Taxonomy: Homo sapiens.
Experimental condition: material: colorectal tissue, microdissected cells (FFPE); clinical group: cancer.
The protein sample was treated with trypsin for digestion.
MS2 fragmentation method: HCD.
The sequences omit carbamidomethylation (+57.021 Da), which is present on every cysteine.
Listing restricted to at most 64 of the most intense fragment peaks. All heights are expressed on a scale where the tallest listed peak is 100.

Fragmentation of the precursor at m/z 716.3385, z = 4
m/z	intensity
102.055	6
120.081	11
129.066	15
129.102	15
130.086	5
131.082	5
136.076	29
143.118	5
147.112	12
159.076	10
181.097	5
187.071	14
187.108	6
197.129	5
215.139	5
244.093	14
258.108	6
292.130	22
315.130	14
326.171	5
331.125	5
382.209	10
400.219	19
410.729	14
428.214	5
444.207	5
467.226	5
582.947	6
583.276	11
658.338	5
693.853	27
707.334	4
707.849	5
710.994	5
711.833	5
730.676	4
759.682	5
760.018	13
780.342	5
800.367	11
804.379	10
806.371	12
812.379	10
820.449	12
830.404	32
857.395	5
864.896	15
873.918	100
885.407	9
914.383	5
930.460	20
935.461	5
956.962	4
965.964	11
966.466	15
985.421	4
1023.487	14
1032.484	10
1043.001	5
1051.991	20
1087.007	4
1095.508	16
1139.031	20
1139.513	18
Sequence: AGEGLGTSSGDAISGTDHNSLDSSLTREK
Certainty: 0.99
Mods: none
Molecular formula: C114H188N36O50
Monoisotopic mass: 2861.3275 Da
Precursor mass error: -0.9 ppm
Intensity explained: 74%
Cleavages seen: 16 of 28
Source protein: Proline-rich protein 12 (PRR12, Q9ULL5)
Organism: Homo sapiens
Neutral mass: 2861.325 Da
Order not fixed by the main ion series: A1-G2, G6-T7, G15-D17, H18-L21, S23-E28
Peak assignments:
102.055	6	immonium E
120.081	11	none
129.066	15	b2
129.102	15	y1-H2O
130.086	5	y1-NH3
131.082	5	int. GT-CO
136.076	29	none
143.118	5	none
147.112	12	y1
159.076	10	int. GT
181.097	5	none
187.071	14	int. GE
187.108	6	none
197.129	5	int. LT-H2O
215.139	5	int. LT
244.093	14	int. GEG
258.108	6	b3
292.130	22	none
315.130	14	b4
326.171	5	none
331.125	5	int. SGDA
382.209	10	none
400.219	19	a5
410.729	14	y7++
428.214	5	b5
444.207	5	none
467.226	5	b6-H2O
582.947	6	y16+++
583.276	11	y16+++ iso1
658.338	5	none
693.853	27	y12++
707.334	4	none
707.849	5	none
710.994	5	none
711.833	5	p-H2O++++
730.676	4	y21+++
759.682	5	y22+++
760.018	13	y22+++ iso1
780.342	5	none
800.367	11	none
804.379	10	none
806.371	12	none
812.379	10	y24+++
820.449	12	y7
830.404	32	y15++
857.395	5	none
864.896	15	y16-H2O++
873.918	100	y16++
885.407	9	none
914.383	5	b11-H2O
930.460	20	y17++
935.461	5	y8
956.962	4	y18-H2O++
965.964	11	y18++
966.466	15	y18++ iso1
985.421	4	b12-H2O
1023.487	14	y19++
1032.484	10	none
1043.001	5	y20-H2O++
1051.991	20	y20++
1087.007	4	y21-NH3++
1095.508	16	y21++
1139.031	20	y22++
1139.513	18	none